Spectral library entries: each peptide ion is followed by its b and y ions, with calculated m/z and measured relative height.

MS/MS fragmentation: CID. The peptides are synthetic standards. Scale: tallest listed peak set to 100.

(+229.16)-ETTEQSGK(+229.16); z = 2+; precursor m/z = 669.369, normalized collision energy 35
• 979.526 [100] "y7"
• 648.388 [89] "y4"
• 690.351 [84] "b4"
• 520.329 [77] "y3"
• 359.213 [59] "b1"
• 818.409 [57] "b5"
• 878.478 [57] "y6"
• 433.297 [42] "y2"
• 777.430 [38] "y5"
• 460.260 [35] "b2"
• 561.308 [30] "b3"
• 905.441 [28] "b6"
• 962.463 [21] "b7"
• 376.276 [20] "y1"
• 490.267 [2] "y7^2"

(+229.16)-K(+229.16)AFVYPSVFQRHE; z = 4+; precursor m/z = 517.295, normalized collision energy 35
• 626.379 [100] "b7^2"
• 534.336 [84] "b5^2"
• 716.347 [63] "y5"
• 640.373 [58] "b12^3"
• 675.913 [48] "b8^2"
• 452.805 [45] "b4^2"
• 358.677 [36] "y5^2"
• 569.279 [34] "y4"
• 594.687 [26] "b11^3"
• 403.270 [22] "b3^2"
• 500.254 [16] "y8^2"
• 441.220 [12] "y3"
• 408.212 [11] "y6^2"
• 815.416 [10] "y6"
• 631.320 [8] "y10^2"
• 285.119 [7] "y2"
• 294.218 [6] "b1^2"
• 902.448 [6] "y7"
• 451.728 [5] "y7^2"
• 749.447 [5] "b9^2"
• 329.736 [4] "b2^2"
• 999.501 [4] "y8"
• 581.786 [3] "y9^2"
• 582.863 [3] "b6^2"
• 587.428 [3] "b1"
• 904.602 [3] "b4"
• 740.373 [2] "y12^2"
• 813.476 [2] "b10^2"
• 1067.665 [2] "b5"
• 493.917 [1] "y12^3"
• 805.534 [1] "b3"

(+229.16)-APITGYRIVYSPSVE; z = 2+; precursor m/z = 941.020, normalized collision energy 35
• 867.493 [100] "b14^2"
• 817.959 [92] "b13^2"
• 1580.832 [79] "y14"
• 301.207 [30] "b1"
• 682.400 [21] "b10^2"
• 790.920 [19] "y14^2"
• 1450.826 [18] "b11"
• 725.916 [17] "b11^2"
• 1363.794 [15] "b10"
• 431.214 [13] "y4"
• 511.344 [13] "b3"
• 832.477 [13] "b6"
• 1269.647 [13] "y11"
• 1370.695 [12] "y12"
• 669.413 [11] "b5"
• 600.869 [10] "b9^2"
• 1200.730 [9] "b9"
• 494.793 [8] "b7^2"
• 612.392 [8] "b4"
• 774.443 [8] "b12^2"
• 1049.563 [7] "y9"
• 518.246 [6] "y5"
• 988.578 [6] "b7"
• 893.461 [5] "y8"
• 1212.626 [5] "y10"
• 398.260 [4] "b2"
• 551.335 [4] "b8^2"
• 681.309 [4] "y6"
• 742.393 [4] "y13^2"
• 780.377 [3] "y7"
• 1101.662 [3] "b8"
• 1483.779 [3] "y13"
• 1634.910 [3] "b13"
• 334.161 [2] "y3"
• 525.285 [2] "y9^2"
• 685.851 [2] "y12^2"
• 606.817 [1] "y10^2"

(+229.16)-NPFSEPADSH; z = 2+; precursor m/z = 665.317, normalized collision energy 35
• 804.409 [100] "b5"
• 1087.526 [64] "b8"
• 526.226 [63] "y5"
• 1174.558 [49] "b9"
• 344.213 [20] "b1"
• 243.109 [18] "y2"
• 972.499 [17] "b7"
• 986.421 [16] "y9"
• 588.334 [14] "b3"
• 675.366 [12] "b4"
• 358.136 [9] "y3"
• 371.654 [6] "y7^2"
• 742.300 [6] "y7"
• 901.462 [5] "b6"
• 429.173 [3] "y4"
• 493.714 [3] "y9^2"
• 328.138 [2] "y6^2"
• 441.266 [2] "b2"
• 445.188 [2] "y8^2"
• 889.369 [1] "y8"

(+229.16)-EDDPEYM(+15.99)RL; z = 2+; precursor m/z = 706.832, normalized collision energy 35
• 589.267 [100] "b3"
• 824.397 [65] "y6"
• 474.240 [14] "b2"
• 641.285 [8] "b8^2"
• 815.362 [8] "b5"
• 598.302 [7] "y4"
• 939.424 [6] "y7"
• 359.213 [2] "b1"
• 978.425 [2] "b6"

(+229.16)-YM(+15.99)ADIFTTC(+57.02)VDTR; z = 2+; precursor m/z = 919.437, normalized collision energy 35
• 1112.541 [100] "y9"
• 1562.707 [83] "b11"
• 726.333 [60] "b4"
• 276.167 [50] "y2"
• 999.456 [46] "y8"
• 839.417 [25] "b5"
• 852.388 [22] "y7"
• 1298.604 [20] "y11"
• 376.174 [19] "y6^2"
• 393.234 [17] "b1"
• 986.485 [15] "b6"
• 1227.567 [15] "y10"
• 751.340 [12] "y6"
• 650.293 [10] "y5"
• 1087.533 [10] "b7"
• 1445.640 [9] "y12"
• 1447.680 [9] "b10"
• 490.262 [8] "y4"
• 1663.755 [8] "b12"
• 540.269 [7] "b2"
• 611.306 [6] "b3"
• 1188.581 [6] "b8"
• 1348.611 [6] "b9"
• 391.194 [4] "y3"
• 500.232 [3] "y8^2"
• 614.287 [3] "y10^2"
• 649.806 [3] "y11^2"
• 723.324 [2] "y12^2"
• 426.698 [1] "y7^2"
• 556.774 [1] "y9^2"